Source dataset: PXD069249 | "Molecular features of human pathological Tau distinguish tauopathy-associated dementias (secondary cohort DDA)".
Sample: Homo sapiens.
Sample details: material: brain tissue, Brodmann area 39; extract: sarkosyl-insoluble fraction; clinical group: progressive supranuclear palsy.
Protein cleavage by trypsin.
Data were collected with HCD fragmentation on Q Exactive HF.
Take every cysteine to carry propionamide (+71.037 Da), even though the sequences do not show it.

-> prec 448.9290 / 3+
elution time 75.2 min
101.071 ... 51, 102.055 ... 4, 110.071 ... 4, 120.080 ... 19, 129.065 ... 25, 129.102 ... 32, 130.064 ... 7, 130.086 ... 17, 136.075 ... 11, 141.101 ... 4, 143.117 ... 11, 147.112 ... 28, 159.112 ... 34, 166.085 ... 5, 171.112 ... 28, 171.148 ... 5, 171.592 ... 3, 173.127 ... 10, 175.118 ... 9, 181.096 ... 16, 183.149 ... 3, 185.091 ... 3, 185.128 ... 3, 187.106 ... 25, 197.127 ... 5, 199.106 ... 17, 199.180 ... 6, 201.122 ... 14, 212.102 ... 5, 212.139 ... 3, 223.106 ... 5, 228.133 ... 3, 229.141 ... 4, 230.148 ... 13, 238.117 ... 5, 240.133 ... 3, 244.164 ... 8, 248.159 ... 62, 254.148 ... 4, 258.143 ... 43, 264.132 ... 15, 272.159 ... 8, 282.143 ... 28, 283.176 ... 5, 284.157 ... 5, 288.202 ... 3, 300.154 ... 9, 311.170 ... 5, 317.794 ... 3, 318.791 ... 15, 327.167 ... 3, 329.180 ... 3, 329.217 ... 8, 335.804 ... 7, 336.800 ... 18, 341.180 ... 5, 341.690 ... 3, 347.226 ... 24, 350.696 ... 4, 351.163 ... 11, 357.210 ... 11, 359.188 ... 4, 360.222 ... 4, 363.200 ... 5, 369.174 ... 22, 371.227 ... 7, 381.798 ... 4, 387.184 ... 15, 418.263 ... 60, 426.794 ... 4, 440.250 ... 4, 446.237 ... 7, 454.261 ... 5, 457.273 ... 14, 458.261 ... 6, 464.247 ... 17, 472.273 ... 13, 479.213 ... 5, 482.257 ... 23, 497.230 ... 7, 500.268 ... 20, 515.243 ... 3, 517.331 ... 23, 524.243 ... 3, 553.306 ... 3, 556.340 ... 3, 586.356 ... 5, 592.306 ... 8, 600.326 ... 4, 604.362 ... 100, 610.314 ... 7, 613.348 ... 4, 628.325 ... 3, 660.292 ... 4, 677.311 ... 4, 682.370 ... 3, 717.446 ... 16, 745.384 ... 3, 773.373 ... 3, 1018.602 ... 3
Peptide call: GAPTTSLISVAVTK (confidence 0.99)
Modifications: none | Chemical formula: C59H105N15O20 | Calculated monoisotopic mass: 1343.7660 Da | Mass error: -0.6 ppm | Explained intensity: 55% | Cleavages seen: 10 of 13 | Taxon: Homo sapiens | Order not fixed by the main ion series: G1-A2, P3-T4, T5-S6
Peak assignments: 147.112 y1, 248.159 y2, 347.226 y3, 418.263 y4, 517.331 y5, 604.362 y6, 717.446 y7, 1018.602 y10, 129.065 b2, 327.167 b4, 515.243 b6, 628.325 b7, 129.102 y1-H2O, 130.086 y1-NH3, 230.148 y2-H2O, 329.217 y3-H2O, 201.122 y4-NH3^2, 586.356 y6-H2O, 497.230 b6-H2O, 610.314 b7-H2O, 101.071 a2, 240.133 internal SVA-H2O, 254.148 internal AVT-H2O, 258.143 internal SVA, 272.159 internal AVT, 282.143 internal PTT-H2O, 300.154 internal PTT, 357.210 internal SVAV, 371.227 internal ISVA, 387.184 internal PTTS, 500.268 internal PTTSL, 613.348 internal PTTSLI